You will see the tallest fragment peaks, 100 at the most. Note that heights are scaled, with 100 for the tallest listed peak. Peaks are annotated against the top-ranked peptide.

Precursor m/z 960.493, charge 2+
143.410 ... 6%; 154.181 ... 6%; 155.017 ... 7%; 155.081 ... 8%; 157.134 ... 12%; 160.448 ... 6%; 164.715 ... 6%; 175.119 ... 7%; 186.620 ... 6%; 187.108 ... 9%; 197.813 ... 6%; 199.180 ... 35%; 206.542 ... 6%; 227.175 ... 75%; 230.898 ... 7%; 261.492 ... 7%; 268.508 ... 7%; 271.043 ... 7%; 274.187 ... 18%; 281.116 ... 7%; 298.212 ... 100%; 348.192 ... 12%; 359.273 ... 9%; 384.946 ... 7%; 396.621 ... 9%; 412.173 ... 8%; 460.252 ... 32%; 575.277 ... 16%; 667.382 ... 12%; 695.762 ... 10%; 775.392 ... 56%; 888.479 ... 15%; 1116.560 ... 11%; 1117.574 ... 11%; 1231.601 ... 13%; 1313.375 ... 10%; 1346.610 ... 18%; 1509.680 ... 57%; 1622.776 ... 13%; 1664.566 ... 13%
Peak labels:
175.119,y1 +R
274.187,y2 +V
460.252,y4 +GE
575.277,y5 +D
775.392,y7 +SI
888.479,y8 +I
1116.560,y10 +NN
1231.601,y11 +D
1346.610,y12 +D
1509.680,y13 +Y
1622.776,y14 +I
227.175,b2 +LI
298.212,b3 +A
199.180,a2
348.192,internal-AIY
Best candidate: LIAIYDDNNISIDGEVR
Match confidence: firm, 99%
PTMs: none
Chemical formula: C83H134N22O30
Monoisotopic mass: 1918.9636 Da
Explained intensity: 70%
Bonds covered: 12 of 16
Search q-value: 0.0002
Protein: Transketolase (THSYN_04815, A0A2K8U430)
Position in protein: 178-194
Taxon: Candidatus Thiodictyon
Stretches of unproven order: S11-I12, G14-E15

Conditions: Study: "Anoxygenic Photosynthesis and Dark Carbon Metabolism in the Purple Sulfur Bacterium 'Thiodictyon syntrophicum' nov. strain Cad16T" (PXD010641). Source species: Candidatus Thiodictyon syntrophicum str. Cad16. Recorded for this sample: strain: Cad16T; genome: GCA_002813775.1; material: cells from in situ dialysis bag culture; medium: autotrophic Pfennig's medium II; setting: Lake Cadagno chemocline, in situ. Digested with trypsin. Instrument used: Q Exactive. Fragmentation used: HCD.